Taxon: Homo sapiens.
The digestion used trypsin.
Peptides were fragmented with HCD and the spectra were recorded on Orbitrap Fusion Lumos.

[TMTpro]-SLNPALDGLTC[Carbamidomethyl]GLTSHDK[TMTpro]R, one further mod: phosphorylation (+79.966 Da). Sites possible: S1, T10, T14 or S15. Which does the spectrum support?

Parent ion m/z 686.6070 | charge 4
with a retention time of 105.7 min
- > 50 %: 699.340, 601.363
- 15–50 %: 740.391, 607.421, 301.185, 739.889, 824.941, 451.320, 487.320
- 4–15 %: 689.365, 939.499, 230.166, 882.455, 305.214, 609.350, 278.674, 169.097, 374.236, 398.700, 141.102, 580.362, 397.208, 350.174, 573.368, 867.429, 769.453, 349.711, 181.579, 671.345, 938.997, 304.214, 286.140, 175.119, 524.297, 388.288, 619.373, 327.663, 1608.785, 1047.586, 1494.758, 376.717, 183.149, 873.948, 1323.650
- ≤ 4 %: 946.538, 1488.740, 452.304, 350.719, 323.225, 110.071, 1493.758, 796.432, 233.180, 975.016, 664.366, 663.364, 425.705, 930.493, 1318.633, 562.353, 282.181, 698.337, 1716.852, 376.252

The modification is placed on S1, which gives [TMTpro]-S[Phospho]LNPALDGLTC[Carbamidomethyl]GLTSHDK[TMTpro]R. Fits S1, not T10: b3 at 699.340, y10^2 at 739.889 and y12^2 at 824.941. S1 accounts for b3 at 699.340, y10^2 at 739.889 and y12^2 at 824.941, which T14 cannot do. S1, not S15, is consistent with b3 at 699.340, y10^2 at 739.889 and y12^2 at 824.941.

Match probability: 0.99
Peaks accounted for: 110.071 (imm(H)); 141.102 (internal-PA-CO); 169.097 (internal-PA); 175.119 (y1); 282.181 (internal-PAL); 286.140 (internal-LDG); 304.214 (y2^2); 305.214 (cleaved tag); 397.208 (internal-PALD); 487.320 (b2-H3PO4); 524.297 (y6^2); 601.363 (b3-H3PO4); 607.421 (y2); 609.350 (y8^2); 671.345 (a3); 689.365 (y9^2); 699.340 (b3); 739.889 (y10^2); 740.391 (y10^2 isotope); 769.453 (b5-H3PO4); 796.432 (y11^2); 824.941 (y12^2); 867.429 (b5); 873.948 (y13-NH3^2); 882.455 (y13^2); 938.997 (y14^2); 939.499 (y14^2 isotope); 946.538 (y5); 1047.586 (y6)